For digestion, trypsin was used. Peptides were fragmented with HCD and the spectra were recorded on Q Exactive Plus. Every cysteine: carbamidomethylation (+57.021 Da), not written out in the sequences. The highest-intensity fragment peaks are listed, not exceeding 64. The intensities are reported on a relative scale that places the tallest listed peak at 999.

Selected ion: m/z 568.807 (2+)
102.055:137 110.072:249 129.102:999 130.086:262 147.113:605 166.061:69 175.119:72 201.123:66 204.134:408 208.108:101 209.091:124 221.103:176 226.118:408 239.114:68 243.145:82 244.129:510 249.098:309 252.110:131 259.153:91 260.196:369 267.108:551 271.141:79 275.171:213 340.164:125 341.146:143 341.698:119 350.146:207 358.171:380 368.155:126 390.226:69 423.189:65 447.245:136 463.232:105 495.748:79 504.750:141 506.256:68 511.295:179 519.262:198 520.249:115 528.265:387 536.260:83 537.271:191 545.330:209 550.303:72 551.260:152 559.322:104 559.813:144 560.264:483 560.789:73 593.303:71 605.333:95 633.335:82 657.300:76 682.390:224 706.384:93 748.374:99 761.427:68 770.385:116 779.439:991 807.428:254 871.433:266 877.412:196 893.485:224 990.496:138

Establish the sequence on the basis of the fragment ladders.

The precursor has m/z 568.807 and charge 2+, which gives a neutral mass of 1135.599 Da.

y ladder from the C-terminus, baseline water + proton = 19.018:
y1 147.113: +128.095 = K
y2 260.196: +113.083 = L/I
y 545.330: +285.134 = a gap that may be E + R, or V + W (this step gives no order)
y 682.390: +137.060 = H
y 779.439: +97.049 = P
y 893.485: +114.046 = N
The last y ion falls 243.12 short of MH+, which corresponds to a gap that may be D + K, or R + S (this step gives no order)

b series, N-terminal residue first, counted from a proton (1.007):
b2 244.129: +243.122 = a gap that may be D + K, or R + S (this step gives no order)
b3 358.171: +114.042 = N
b 748.374: +390.203 = residues left unassigned
b 877.412: +129.038 = E
b 990.496: +113.084 = L/I
Between the last b ion and the whole peptide (MH+ - H2O): 128.10 = K

From b 748.374, y 545.330 and the neutral mass: 156.09 = a gap that may be R, or G + V (this step gives no order)

Together the steps give (243.122 Da)NPH(156.09 Da)ELK, with each open stretch written as its mass. L stands for leucine or isoleucine, which have the same mass.

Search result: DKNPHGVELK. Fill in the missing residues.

243.122 Da is DK, whose residues add up to 243.122.
156.09 Da is GV, whose residues add up to 156.090.
Its calculated mass is 1135.599 Da, and the precursor gives 1135.599.

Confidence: 99%
Fragment assignments: [(147.113, "y1 +K"), (260.196, "y2 +L"), (545.330, "y5 +GVE"), (682.390, "y6 +H"), (341.698, "y6^2"), (779.439, "y7 +P"), (390.226, "y7^2"), (893.485, "y8 +N"), (447.245, "y8^2"), (511.295, "y9^2 +K"), (244.129, "b2 +DK"), (358.171, "b3 +N"), (748.374, "b7"), (877.412, "b8 +E"), (990.496, "b9 +L"), (495.748, "b9^2"), (129.102, "y1-18"), (130.086, "y1-17"), (761.427, "y7-18"), (226.118, "b2-18"), (340.164, "b3-18"), (341.146, "b3-17"), (243.145, "int(KN)"), (520.249, "int(PHGVE)"), (633.335, "int(PHGVEL)"), (102.055, "imm(E)"), (110.072, "imm(H)")]